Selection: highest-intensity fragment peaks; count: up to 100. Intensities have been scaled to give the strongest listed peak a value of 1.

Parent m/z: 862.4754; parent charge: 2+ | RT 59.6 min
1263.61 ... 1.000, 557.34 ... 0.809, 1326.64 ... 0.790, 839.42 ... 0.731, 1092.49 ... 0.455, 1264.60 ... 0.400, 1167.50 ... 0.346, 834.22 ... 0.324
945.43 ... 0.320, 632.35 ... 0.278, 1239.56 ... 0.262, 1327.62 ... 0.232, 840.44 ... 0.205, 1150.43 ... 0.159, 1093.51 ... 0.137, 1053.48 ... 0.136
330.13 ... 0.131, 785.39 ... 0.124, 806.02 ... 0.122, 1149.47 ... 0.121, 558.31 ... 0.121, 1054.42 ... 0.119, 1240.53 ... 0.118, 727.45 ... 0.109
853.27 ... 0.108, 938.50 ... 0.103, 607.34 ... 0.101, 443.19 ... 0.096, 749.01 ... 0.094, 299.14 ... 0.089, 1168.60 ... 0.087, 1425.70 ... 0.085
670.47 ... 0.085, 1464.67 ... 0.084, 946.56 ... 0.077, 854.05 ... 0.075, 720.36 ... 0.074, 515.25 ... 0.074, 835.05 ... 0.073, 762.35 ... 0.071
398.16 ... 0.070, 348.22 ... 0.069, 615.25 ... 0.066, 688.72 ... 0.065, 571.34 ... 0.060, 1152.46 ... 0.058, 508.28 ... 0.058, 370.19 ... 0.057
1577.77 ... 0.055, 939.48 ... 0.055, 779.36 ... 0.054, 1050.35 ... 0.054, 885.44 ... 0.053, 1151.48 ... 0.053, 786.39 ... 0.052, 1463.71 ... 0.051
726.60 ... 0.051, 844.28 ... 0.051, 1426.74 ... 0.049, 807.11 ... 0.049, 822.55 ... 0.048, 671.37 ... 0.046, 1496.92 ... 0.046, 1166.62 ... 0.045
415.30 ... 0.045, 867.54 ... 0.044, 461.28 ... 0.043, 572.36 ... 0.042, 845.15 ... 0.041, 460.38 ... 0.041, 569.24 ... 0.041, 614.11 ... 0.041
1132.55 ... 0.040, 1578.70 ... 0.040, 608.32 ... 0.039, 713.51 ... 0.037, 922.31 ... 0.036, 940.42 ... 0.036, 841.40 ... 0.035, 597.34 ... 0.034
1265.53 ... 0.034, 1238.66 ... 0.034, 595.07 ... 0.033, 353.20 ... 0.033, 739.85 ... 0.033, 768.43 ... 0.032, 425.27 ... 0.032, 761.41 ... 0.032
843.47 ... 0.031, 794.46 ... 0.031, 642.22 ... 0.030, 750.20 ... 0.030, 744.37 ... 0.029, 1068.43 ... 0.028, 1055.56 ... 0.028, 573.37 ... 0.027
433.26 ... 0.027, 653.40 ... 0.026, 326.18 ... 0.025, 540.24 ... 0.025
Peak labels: 330.13 is b3-H2O, 348.22 is b3, 443.19 is b4-H2O, 461.28 is b4, 508.28 is y4, 540.24 is b5-H2O, 632.35 is y11++, 653.40 is b6-H2O, 768.43 is b7-H2O, 806.02 is y14++, 839.42 is y7, 840.44 is y7 iso1, 853.27 is precursor-H2O++, 867.54 is b8-H2O, 885.44 is b8, 938.50 is y8, 939.48 is y8 iso1, 1053.48 is y9, 1149.47 is y10-NH3, 1166.62 is y10, 1263.61 is y11, 1264.60 is y11 iso1, 1463.71 is y13
Sequences that fit:
1. LFSLPIDVPFSGLYR - 99%
PTMs: none | Explained intensity: 34% | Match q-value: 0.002 | Specificity: one end was not made by the enzyme | Order not fixed by the main ion series: P9-S11, G12-R15

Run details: Recorded for this sample: run type: standard; material: synthetic tryptic peptide pool. Instrument and fragmentation method: Orbitrap Fusion ETD, CID. The fragment scans are low resolution (about ±0.5 m/z). Material: synthetic peptides.